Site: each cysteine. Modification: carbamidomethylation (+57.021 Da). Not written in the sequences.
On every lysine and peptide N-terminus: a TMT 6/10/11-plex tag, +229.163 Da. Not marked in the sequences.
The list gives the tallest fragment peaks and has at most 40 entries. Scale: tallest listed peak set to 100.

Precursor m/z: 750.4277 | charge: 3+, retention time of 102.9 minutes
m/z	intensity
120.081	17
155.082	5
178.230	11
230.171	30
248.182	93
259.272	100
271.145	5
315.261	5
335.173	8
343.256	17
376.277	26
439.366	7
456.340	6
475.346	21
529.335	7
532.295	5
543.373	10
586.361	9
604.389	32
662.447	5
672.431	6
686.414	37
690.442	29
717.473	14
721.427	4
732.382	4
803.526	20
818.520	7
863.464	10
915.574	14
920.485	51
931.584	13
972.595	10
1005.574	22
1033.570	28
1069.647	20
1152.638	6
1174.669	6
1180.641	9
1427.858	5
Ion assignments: 376.277 y1 | 475.346 y2 | 604.389 y3 | 717.473 y4 | 818.520 y5 | 915.574 y6 | 972.595 y7 | 1069.647 y8 | 343.256 b1 | 529.335 b2 | 586.361 b3 | 863.464 b5 | 920.485 b6 | 1033.570 b7 | 1180.641 b8 | 315.261 a1 | 1005.574 a7 | 1152.638 a8 | 155.082 int PG | 120.081 F immonium | 230.171 intact tag
Assignment: LWGYNGLFPGPTIEVK
Estimated confidence: 0.99
Next best: none
Modified residues: only the fixed ones | Theoretical neutral mass: 2248.2662 Da | Matched intensity: 49% | Backbone bonds with an ion: 14 of 15 | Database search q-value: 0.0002 | Source protein: Laccase (cotA, P07788) | Location: 48-63 | Residues whose order the peaks leave open: Y4-N5

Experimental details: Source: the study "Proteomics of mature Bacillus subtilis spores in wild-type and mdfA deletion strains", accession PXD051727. The sample is from Bacillus subtilis PY79. Conditions of this sample: strain: PY79; material: mature spores; extract: high pH reversed-phase peptide fraction; fraction: 8. The proteins underwent trypsin digestion. Data acquired on Orbitrap Fusion.